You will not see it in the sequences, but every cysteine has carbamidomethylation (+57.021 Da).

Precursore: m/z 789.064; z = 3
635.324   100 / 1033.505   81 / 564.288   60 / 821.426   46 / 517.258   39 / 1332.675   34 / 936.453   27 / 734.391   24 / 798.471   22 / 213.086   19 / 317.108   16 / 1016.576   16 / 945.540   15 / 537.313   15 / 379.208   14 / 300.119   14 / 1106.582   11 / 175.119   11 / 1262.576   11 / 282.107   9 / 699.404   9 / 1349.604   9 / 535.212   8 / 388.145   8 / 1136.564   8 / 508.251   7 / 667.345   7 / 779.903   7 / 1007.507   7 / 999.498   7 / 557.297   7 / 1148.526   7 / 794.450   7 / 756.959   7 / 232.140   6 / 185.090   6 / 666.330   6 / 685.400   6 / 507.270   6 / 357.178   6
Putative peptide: IKSQLEVFASGGDPDSVAGQFGR
Confidence in the match: very strong
Formula: C103H161N29O35 | Intensity explained: 84% | Protein match: Eukaryotic translation initiation factor 3 subunit L (100114220, A0A7M7G384) | Position in protein: 204-226 | Precursor neutral mass: 2364.170 Da
Peak assignments: 175.12 [y1], 185.09 [int(DP-28)], 213.09 [int(DP)], 232.14 [y2], 282.11 [int(PDS-18)], 300.12 [int(PDS)], 317.11 [int(SGGD)], 379.21 [y3], 507.27 [y4], 508.25 [y10-18^2], 517.26 [y10^2], 564.29 [y5], 635.32 [y6], 699.40 [b6], 734.39 [y7], 798.47 [b7], 821.43 [y8], 936.45 [y9], 945.54 [b8], 1016.58 [b9], 1033.51 [y10], 1148.53 [y11], 1262.58 [y13], 1332.68 [b13], 1349.60 [y14]

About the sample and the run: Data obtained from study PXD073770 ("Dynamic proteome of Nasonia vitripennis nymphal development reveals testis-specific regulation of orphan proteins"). The sample derives from Nasonia vitripennis. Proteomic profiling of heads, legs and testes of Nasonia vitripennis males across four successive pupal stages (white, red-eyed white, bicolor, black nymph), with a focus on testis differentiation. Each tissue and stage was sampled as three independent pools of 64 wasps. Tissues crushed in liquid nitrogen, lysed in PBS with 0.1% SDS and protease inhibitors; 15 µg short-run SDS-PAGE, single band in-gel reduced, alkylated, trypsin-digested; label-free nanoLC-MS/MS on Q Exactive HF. For digestion, trypsin was used. These spectra were measured on Q Exactive HF.